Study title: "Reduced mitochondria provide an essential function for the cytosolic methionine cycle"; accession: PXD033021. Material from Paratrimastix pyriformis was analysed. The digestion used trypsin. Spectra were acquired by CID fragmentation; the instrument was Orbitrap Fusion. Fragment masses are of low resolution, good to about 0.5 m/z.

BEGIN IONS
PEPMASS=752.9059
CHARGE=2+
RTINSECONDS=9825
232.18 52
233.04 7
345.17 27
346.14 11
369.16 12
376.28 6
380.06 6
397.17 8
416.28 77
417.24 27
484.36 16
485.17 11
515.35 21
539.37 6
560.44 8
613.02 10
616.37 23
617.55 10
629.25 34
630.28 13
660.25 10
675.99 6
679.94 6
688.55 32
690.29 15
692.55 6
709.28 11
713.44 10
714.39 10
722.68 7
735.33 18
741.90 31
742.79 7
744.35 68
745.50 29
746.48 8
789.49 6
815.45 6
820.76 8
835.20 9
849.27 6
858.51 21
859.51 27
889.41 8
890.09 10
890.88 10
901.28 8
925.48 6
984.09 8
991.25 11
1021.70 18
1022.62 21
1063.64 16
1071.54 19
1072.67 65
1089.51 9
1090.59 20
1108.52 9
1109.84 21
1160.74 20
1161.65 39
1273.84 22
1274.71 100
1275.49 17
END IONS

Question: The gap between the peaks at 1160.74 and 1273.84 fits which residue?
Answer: Difference 113.10, in line with leucine or isoleucine (L/I) (residue mass 113.08).

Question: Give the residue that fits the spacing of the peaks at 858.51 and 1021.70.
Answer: Gap 163.19: tyrosine (Y), residue mass 163.06.

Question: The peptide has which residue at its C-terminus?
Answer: Arginine (R).

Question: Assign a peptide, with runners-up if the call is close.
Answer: (ac)-SGPISYLETVAIGR
Certainty: almost certain

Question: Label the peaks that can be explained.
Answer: y4 = 416.28; prec-18^2 = 744.35; y2 = 232.18; b6-18 = 629.25; y13^2 = 688.55; y3 = 345.17; y4 M+1 = 417.24; y6 = 616.37; b12 = 1273.84; y5 = 515.35; y8 = 858.51; y10-18 = 1090.59; b11 = 1160.74; b10-18 = 1071.54; y9 = 1021.70; b5 = 484.36; b6-18 M+1 = 630.28; a4 = 369.16; y6 M+1 = 617.55; y10 = 1108.52; b10 = 1089.51; b4 = 397.17; b8 = 889.41

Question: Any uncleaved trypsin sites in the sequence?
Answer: There are none.

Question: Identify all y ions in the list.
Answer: y2, y3, y4, y5, y6, y8, y9, y10 and y13.

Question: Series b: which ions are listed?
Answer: b4, b5, b8, b10, b11 and b12.